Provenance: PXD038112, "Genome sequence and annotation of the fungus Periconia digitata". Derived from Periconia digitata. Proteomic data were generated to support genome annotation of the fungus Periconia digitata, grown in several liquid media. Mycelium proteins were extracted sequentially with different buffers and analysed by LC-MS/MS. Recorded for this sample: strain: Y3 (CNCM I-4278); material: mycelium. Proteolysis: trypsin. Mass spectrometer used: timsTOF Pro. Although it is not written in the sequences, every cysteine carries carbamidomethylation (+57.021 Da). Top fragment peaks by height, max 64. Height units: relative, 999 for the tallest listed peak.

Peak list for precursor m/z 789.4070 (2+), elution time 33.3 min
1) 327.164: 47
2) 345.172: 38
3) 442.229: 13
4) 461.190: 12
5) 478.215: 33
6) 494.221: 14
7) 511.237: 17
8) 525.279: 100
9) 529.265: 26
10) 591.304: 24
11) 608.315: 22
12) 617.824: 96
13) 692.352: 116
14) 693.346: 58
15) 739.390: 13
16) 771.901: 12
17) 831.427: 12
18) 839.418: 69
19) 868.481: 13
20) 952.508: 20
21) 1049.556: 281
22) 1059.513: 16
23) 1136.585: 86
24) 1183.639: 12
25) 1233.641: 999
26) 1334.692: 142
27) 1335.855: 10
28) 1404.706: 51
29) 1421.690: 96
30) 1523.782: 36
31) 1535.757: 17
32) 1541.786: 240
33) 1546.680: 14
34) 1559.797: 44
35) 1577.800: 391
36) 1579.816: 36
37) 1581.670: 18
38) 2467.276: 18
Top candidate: GVSTPSPLFTLTSDR (confidence 99%)
Elemental formula: C69H112N18O24
Monoisotopic mass: 1576.8097 Da
Precursor error: -6.5 ppm
Share of listed intensity explained: 80%
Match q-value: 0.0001
From protein: FAD/NAD(P)-binding domain-containing protein (PDIGIT_LOCUS12401, A0A9W4UP32)
Position in protein: 123-137
Taxon: Periconia digitata
Precursor neutral mass: 1576.799 Da
Peptide ends: one end was not made by the enzyme
Fragment annotation: {"b4-H2O": 327.164, "b4": 345.172, "b5": 442.229, "y4-NH3": 461.190, "y4": 478.215, "b6-H2O": 511.237, "y9 2+": 525.279, "b6": 529.265, "y5": 591.304, "y11-H2O 2+": 608.315, "y6": 692.352, "b8": 739.390, "y7": 839.418, "y8": 952.508, "y9": 1049.556, "y10": 1136.585, "b12-H2O": 1183.639, "y11": 1233.641, "y12": 1334.692, "y13-NH3": 1404.706, "y13": 1421.690, "precursor": 1577.800}